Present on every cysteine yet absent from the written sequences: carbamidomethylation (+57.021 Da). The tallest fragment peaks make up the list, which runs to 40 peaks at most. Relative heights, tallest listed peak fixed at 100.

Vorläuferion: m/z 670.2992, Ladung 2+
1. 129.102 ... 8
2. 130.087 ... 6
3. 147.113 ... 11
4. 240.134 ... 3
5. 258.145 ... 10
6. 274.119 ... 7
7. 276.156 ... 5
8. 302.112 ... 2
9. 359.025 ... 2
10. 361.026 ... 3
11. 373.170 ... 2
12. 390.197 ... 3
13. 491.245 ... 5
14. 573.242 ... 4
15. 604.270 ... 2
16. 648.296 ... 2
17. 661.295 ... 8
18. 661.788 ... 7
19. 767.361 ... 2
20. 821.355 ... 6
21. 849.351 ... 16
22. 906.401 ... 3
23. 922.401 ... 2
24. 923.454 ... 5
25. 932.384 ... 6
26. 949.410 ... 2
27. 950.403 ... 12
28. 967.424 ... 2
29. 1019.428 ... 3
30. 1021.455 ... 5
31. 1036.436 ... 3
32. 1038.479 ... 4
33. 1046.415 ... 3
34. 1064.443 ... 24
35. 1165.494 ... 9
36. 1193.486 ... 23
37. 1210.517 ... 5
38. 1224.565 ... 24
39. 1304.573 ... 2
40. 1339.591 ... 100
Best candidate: DWDRFETNEK
Certainty: confident
Theoretical neutral mass: 1338.5840 Da
Mass error: -0.1 ppm
Backbone bonds with an ion: 8 of 9
Neutral mass: 1338.584 Da
Explained peaks:
mz,ion
1339.59,p
1224.57,y9
1064.44,b8
1193.49,b9
849.35,b6
950.40,b7
147.11,y1
258.15,y2-H2O
1165.49,a9
661.30,p-H2O^2
129.10,y1-H2O
661.79,p-NH3^2
274.12,a2
821.36,a6
130.09,y1-NH3
932.38,b7-H2O
491.25,y4
1021.46,y8-NH3
923.45,y7
276.16,y2
1038.48,y8
573.24,b4
390.20,y3
604.27,y9-NH3^2
373.17,y3-NH3
302.11,b2
922.40,a7
767.36,y6

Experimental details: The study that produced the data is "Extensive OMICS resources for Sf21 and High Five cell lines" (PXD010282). The study covers Spodoptera frugiperda and Trichoplusia ni. Experimental condition: strain: High Five; material: cells; extract: tryptic peptides, high pH reversed-phase prefractionated; method: MaxQuant Andromeda peak list, HCD FTMS. The enzyme used for digestion was trypsin. These are deconvoluted peaks, so an ion of higher charge, the precursor included, can appear at its 1+ m/z.